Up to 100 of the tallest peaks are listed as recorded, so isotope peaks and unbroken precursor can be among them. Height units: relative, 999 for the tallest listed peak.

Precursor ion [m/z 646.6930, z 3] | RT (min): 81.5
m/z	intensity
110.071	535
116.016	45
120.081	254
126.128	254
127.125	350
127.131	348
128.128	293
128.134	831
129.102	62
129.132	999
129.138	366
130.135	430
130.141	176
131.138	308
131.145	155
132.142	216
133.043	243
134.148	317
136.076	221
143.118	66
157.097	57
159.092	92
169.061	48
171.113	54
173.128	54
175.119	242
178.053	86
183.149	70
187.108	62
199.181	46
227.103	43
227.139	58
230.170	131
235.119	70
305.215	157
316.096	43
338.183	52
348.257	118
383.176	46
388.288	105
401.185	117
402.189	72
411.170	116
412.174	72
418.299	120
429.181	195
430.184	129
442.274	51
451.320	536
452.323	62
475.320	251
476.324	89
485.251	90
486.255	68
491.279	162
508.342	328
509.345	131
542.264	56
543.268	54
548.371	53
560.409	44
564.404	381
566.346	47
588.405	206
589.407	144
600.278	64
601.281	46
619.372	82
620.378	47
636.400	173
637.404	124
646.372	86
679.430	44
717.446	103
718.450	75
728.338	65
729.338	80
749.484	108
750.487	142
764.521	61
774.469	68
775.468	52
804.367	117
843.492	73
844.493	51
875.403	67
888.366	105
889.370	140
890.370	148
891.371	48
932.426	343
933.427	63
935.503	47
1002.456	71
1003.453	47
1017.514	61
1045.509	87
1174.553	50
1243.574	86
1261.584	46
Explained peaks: 451.320 = y1, 564.404 = y2, 764.521 = y4, 804.367 = b7, 875.403 = b8, 932.426 = b9, 1045.509 = b10, 1174.553 = b11, 1261.584 = b12, 1243.574 = b12-18, 1017.514 = a10, 133.043 = C(cam) immonium, 305.215 = cleaved tag, 126.128 = reporter, 127.125 = reporter, 127.131 = reporter, 128.128 = reporter, 128.134 = reporter, 129.132 = reporter, 129.138 = reporter, 130.135 = reporter, 130.141 = reporter, 131.138 = reporter, 131.145 = reporter, 132.142 = reporter, 134.148 = reporter, 452.323 = y1 M+1, 933.427 = b9 M+1
Candidate sequences:
1) STRGC[+57.0215]LEAGLESLLK[+304.2071]: 0.99
Modified residues: carbamidomethylation on C5 and a TMTpro tag on K15
Elemental formula: C76[13C]7H145N21[15N]2O27S
Calculated mass: 1937.0577 Da
Protein: F-box only protein 41 (Fbxo41, Q6NS60)
Location: 637-651
Taxon: Mus musculus
Order not fixed by the main ion series: S1-E7

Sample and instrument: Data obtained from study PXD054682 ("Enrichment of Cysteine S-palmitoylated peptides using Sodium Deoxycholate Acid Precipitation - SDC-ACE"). Organisms in this study: Acyrthosiphon pisum and Mus musculus. The study introduces SDC-ACE, an enrichment method for S-palmitoylated peptides based on their co-precipitation with sodium deoxycholate under acidic conditions. It is applied to mouse brain, to six mouse tissues compared by TMTpro labelling, and to brains of diabetic db/db mice versus wild type. The sample: material: tissue membrane protein fraction (pooled TMT mix of six tissues); tmt channels: kidney, heart, brain, liver, brown adipose tissue, white adipose tissue (2 replicates each), tissue mixture; extract: SDC-ACE enriched de-palmitoylated peptides; method: TMTpro labelling, high pH RP fractionation, Orbitrap Exploris 480, HCD; fraction: high pH fraction 05. Digestion was done with trypsin. Fragmented using HCD.